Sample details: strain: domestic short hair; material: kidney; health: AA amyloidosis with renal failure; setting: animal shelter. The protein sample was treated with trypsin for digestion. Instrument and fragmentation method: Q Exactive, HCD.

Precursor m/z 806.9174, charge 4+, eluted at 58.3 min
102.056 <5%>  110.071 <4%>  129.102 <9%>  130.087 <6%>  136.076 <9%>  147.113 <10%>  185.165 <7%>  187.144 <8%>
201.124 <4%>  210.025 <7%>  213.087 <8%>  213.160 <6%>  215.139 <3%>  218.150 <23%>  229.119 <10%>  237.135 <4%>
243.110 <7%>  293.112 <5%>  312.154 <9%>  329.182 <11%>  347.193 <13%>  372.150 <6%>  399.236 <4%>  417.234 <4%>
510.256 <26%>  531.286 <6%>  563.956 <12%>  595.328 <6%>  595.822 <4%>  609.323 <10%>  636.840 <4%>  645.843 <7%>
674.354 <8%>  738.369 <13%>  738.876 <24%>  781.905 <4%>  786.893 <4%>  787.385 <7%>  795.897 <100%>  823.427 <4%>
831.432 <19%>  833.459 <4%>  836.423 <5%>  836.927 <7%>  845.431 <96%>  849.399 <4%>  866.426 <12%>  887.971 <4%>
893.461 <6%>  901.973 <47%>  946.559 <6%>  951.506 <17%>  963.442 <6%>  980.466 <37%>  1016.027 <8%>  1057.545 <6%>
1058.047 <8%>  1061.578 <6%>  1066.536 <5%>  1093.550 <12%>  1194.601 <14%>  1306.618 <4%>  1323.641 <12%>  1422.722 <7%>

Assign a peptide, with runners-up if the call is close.
LERPVTHIDQTGENVLVETLNQEVYEAK
How sure: 99%
Other contenders: none

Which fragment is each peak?
- E immonium, 102.056
- H immonium, 110.071
- y1-H2O+, 129.102
- y1-NH3+, 130.087
- Y immonium, 136.076
- y1+, 147.113
- internal VL-CO, 185.165
- y2-NH3+, 201.124
- internal VL, 213.160
- a2+, 215.139
- y2+, 218.150
- internal ID, 229.119
- internal NQ, 243.110
- internal YE, 293.112
- y3-H2O+, 329.182
- y3+, 347.193
- internal NQE, 372.150
- b3+, 399.236
- b7++, 417.234
- y4+, 510.256
- b9++, 531.286
- b15+++, 563.956
- y5+, 609.323
- b11-H2O++, 636.840
- b11++, 645.843
- b12++, 674.354
- y6+, 738.369
- b13++, 738.876
- b14-H2O++, 786.893
- b14-NH3++, 787.385
- b14++, 795.897
- b7+, 833.459
- b15-H2O++, 836.423
- b15-H2O++ isotope, 836.927
- b15++, 845.431
- y7-NH3+, 849.399
- y7+, 866.426
- b16-NH3++, 893.461
- b16++, 901.973
- b17++, 951.506
- y8-NH3+, 963.442
- y8+, 980.466
- b18++, 1016.027
- b19-H2O++, 1057.545
- b19-NH3++, 1058.047
- b9+, 1061.578
- y9+, 1093.550
- y10+, 1194.601
- y11-NH3+, 1306.618
- y11+, 1323.641
- y12+, 1422.722